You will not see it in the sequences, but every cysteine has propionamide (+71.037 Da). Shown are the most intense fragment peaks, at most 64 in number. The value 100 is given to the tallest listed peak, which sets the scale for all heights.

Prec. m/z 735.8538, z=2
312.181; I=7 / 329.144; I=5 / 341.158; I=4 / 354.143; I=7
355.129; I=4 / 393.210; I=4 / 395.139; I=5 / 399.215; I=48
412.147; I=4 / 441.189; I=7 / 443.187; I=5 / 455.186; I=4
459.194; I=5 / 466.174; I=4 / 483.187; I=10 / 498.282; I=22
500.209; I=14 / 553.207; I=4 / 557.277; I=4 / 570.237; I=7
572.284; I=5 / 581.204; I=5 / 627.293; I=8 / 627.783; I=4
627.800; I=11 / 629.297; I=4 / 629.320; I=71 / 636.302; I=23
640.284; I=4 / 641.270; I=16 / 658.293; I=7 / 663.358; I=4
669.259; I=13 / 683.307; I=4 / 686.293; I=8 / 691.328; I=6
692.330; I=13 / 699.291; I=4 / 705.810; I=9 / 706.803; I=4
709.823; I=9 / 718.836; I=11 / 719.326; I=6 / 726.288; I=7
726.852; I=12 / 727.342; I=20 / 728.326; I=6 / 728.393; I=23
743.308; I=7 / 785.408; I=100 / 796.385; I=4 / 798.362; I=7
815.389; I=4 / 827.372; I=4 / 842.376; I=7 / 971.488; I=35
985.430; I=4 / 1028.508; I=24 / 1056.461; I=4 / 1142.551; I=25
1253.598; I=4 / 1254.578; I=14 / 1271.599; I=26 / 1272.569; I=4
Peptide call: AQENGWGVMVSHR
Posterior probability: 0.99
Modifications: none
Formula: C62H95N21O19S
Theoretical neutral mass: 1469.6834 Da
Mass error: +6.6 ppm
Share of listed intensity explained: 75%
Cleavages seen: 10 of 12
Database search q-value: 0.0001
From protein: Gamma-enolase (ENO2, P09104)
Position in protein: 360-372
Protein's organism: Homo sapiens
Peptide ends: one end was not made by the enzyme
Residues the ladder does not order: A1-Q2, H12-R13
Annotated peaks: 785.41 [y7+], 629.32 [y5+], 399.22 [y3+], 971.49 [y8+], 1271.60 [y11+], 1142.55 [y10+], 1028.51 [y9+], 728.39 [y6+], 636.30 [y11++], 498.28 [y4+], 727.34 [p-NH3++], 1254.58 [y11-NH3+], 500.21 [b5+], 669.26 [b6-NH3+], 726.85 [p-H2O++], 627.80 [y11-H2O++ isotope], 483.19 [b5-NH3+], 627.29 [y11-H2O++], 686.29 [b6+], 658.29 [a6+], 743.31 [b7+], 312.18 [y2+], 842.38 [b8+], 726.29 [b7-NH3+], 691.33 [y12-H2O++], 443.19 [b4+], 329.14 [b3+], 393.21 [y7++], 1253.60 [y11-H2O+], 640.28 [b12-NH3++], 627.78 [y11-NH3++]

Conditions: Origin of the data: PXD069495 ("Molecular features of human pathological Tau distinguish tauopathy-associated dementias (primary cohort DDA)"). The sample comes from Homo sapiens. Sample details: material: cerebral cortex; clinical group: Alzheimer disease; extract: sarkosyl-insoluble fraction. Protease used: trypsin. Acquisition instrument: timsTOF Pro.